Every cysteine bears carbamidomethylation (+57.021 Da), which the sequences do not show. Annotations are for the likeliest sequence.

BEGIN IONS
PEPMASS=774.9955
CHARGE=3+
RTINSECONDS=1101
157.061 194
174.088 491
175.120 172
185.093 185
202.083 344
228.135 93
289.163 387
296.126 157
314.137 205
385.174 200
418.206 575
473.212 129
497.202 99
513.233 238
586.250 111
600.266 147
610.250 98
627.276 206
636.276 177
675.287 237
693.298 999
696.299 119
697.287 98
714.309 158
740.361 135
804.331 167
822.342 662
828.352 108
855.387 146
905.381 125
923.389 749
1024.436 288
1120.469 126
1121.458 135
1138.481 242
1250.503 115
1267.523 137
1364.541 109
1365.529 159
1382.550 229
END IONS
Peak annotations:
- 175.120: y(1) +R
- 289.163: y(2) +N
- 418.206: y(3) +E
- 636.276: y(4) +W[+31.9898]
- 693.298: y(5) +G
- 822.342: y(6) +E
- 923.389: y(7) +T
- 1024.436: y(8) +T
- 1138.481: y(9) +N
- 1267.523: y(10) +E
- 1382.550: y(11) +D
- 202.083: b(2) +NS
- 586.250: b(6)
- 714.309: b(7) +Q
- 828.352: b(8) +N
- 675.287: y(5)-H2O
- 804.331: y(6)-H2O
- 905.381: y(7)-H2O
- 1120.469: y(9)-H2O
- 1121.458: y(9)-NH3
- 1250.503: y(10)-NH3
- 1364.541: y(11)-H2O
- 1365.529: y(11)-NH3
- 497.202: b(5)-H2O
- 696.299: b(7)-H2O
- 697.287: b(7)-NH3
- 174.088: a(2)
- 185.093: int. SP
- 228.135: int. NL
- 296.126: int. PSE-H2O
- 314.137: int. PSE
- 385.174: int. PSEA
- 513.233: int. PSEAQ
- 627.276: int. PSEAQN
Rank 1: NSPSEAQNLDENTTEGW[+31.9898]ENR (good, 90%)
Chemical formula: C92H139N29O42
Theoretical neutral mass: 2321.9632 Da
Matched intensity: 91%
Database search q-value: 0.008
Protein match: Histone-lysine N-methyltransferase SETD5 (SETD5, Q9C0A6)
Protein positions: 190-209
Protein's organism: Homo sapiens
Observed mass: 2321.965 Da

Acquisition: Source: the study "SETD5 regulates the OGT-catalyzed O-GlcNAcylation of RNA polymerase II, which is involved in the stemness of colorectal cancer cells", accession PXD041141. The specimen is from Homo sapiens. Recorded for this sample: material: cells; genotype: overexpression of Flag-tagged SETD5 and OGT; treatment: Thiamet-G (OGA inhibitor); extract: anti-FLAG immunoprecipitation, SETD5 gel band in-gel tryptic digest. Protease used: trypsin. Instrument and fragmentation method: Orbitrap Fusion Lumos, HCD.